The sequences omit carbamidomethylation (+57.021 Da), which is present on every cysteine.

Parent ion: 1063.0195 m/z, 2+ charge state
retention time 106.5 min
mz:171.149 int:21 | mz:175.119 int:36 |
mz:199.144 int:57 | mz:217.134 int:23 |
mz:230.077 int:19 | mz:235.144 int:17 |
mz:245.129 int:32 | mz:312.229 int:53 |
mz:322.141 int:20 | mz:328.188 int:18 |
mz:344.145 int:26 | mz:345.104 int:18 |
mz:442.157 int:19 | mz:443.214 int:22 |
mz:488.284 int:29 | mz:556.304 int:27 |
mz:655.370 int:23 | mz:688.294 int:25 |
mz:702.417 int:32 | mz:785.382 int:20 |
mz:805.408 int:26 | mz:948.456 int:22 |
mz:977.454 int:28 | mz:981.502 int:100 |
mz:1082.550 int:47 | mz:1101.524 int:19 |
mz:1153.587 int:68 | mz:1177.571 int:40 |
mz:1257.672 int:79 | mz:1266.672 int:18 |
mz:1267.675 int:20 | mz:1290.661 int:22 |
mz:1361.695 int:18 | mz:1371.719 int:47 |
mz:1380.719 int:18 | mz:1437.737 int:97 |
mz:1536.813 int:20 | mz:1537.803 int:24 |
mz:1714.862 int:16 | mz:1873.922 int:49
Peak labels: 175.12 -> y1, 785.38 -> y7, 981.50 -> y9, 1082.55 -> y10, 1153.59 -> y11, 1266.67 -> y12, 1380.72 -> y13, 1437.74 -> y14, 1536.81 -> y15, 230.08 -> b2, 345.10 -> b3, 442.16 -> b4, 688.29 -> b6, 322.14 -> internal SSF, 1267.68 -> y12 iso1, 1537.80 -> y15 iso1
Call: NDDPFVGNLATPVSTSSFTR (prob. 99%)
Calculated mass: 2124.0124 Da
Mass error: +5.7 ppm
Bond coverage: 12 of 19
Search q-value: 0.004
Termini: one end was not made by the enzyme
Residues the ladder does not order: N1-D2, P12-V13, S14-T19

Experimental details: Cleavage enzyme: trypsin. Instrument of acquisition: Q Exactive.